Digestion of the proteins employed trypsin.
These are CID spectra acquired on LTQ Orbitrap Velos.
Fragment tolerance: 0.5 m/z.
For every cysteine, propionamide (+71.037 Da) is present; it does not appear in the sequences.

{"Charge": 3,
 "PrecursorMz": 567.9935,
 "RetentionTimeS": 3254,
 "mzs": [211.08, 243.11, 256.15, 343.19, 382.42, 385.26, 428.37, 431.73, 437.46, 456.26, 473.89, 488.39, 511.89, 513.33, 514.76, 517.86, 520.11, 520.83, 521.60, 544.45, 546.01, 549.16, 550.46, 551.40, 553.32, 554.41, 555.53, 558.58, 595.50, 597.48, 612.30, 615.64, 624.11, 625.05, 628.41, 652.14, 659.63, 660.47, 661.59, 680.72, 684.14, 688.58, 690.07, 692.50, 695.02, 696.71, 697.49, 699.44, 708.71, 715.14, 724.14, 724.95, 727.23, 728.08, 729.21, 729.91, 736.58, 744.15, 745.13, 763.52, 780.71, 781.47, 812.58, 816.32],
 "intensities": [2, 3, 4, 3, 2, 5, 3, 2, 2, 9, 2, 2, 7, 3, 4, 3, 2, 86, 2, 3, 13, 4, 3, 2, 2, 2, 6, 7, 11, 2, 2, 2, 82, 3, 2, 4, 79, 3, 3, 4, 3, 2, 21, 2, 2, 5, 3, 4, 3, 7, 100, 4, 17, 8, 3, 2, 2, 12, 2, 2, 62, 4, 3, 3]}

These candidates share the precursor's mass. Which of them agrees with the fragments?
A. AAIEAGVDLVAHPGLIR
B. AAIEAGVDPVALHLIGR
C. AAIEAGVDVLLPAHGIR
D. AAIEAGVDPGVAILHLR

Selected: A, AAIEAGVDLVAHPGLIR. Matching the b and y ions to the spectrum gives 19 for A, 15 for B, 17 for C and 14 for D.

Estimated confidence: 0.99
Assignments: 256.15 is b3, 385.26 is b4, 456.26 is b5, 488.39 is y9 2+, 513.33 is b6, 520.83 is y15 3+, 546.01 is y10 2+, 595.50 is y11 2+, 612.30 is b7, 624.11 is y12 2+, 659.63 is y13 2+, 692.50 is y6, 724.14 is y14 2+, 727.23 is b8, 728.08 is b8 M+1, 763.52 is y7, 780.71 is y15 2+